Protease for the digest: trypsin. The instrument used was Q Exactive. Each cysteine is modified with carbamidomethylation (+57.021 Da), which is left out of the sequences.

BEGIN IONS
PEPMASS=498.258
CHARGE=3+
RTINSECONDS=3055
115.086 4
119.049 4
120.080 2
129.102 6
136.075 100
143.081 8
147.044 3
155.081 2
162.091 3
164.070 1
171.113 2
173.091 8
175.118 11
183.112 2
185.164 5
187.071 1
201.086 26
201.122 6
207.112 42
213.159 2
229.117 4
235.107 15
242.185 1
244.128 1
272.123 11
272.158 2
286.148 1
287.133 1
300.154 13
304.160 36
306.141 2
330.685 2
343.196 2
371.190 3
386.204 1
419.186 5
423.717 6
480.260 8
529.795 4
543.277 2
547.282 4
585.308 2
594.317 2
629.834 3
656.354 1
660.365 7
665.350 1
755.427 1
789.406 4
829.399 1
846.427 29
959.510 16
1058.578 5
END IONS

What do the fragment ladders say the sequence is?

The precursor's neutral mass is 1491.752 Da, given m/z 498.258 and charge 3+.

With water plus a proton (19.018) as the starting point, the y ladder from the C-terminus reads:
y1 175.118: +156.100 = R
y2 304.160: +129.042 = E
y3 419.186: +115.026 = D
y4 547.282: +128.096 = K
y5 660.365: +113.083 = L/I
y6 789.406: +129.041 = E
y7 846.427: +57.021 = G
y8 959.510: +113.083 = L/I
y9 1058.578: +99.068 = V
MH+ - last y ion: 434.18 = a gap that this step does not resolve

b ladder from the N-terminus, baseline proton = 1.007:
b2 235.107: +234.100 = maybe A + Y, or F + S, or H + P; order not shown
b3 306.141: +71.034 = A

From b 306.141, y 1058.578 and the neutral mass: 129.05 = E

Partial sequence: [234.100 Da]AEVLGELKDER. I and L are not distinguished.

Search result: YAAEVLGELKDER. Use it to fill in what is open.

YA accounts for the 234.100 gap (calc. 234.100).
Its calculated mass is 1491.757 Da, and the precursor gives 1491.752.

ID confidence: 0.99
Explained peaks: internal-AA-CO (115.086), imm. Y (136.075), internal-AA (143.081), internal-LG (171.113), internal-AE-CO (173.091), y1 (175.118), internal-VL-CO (185.164), internal-GE (187.071), internal-AE (201.086), internal-EV-CO (201.122), a2 (207.112), internal-VL (213.159), internal-EV (229.117), b2 (235.107), internal-LK (242.185), internal-KD (244.128), internal-AAE (272.123), y2-H2O (286.148), y2-NH3 (287.133), internal-AEV (300.154), y2 (304.160), b3 (306.141), y5++ (330.685), internal-AAEV (371.190), y6-H2O++ (386.204), y3 (419.186), y7++ (423.717), y8++ (480.260), y9++ (529.795), y4 (547.282), y10-H2O++ (585.308), y10++ (594.317), y11++ (629.834), y5 (660.365), y12++ (665.350), y6 (789.406), y7-NH3 (829.399), y7 (846.427), y8 (959.510), y9 (1058.578)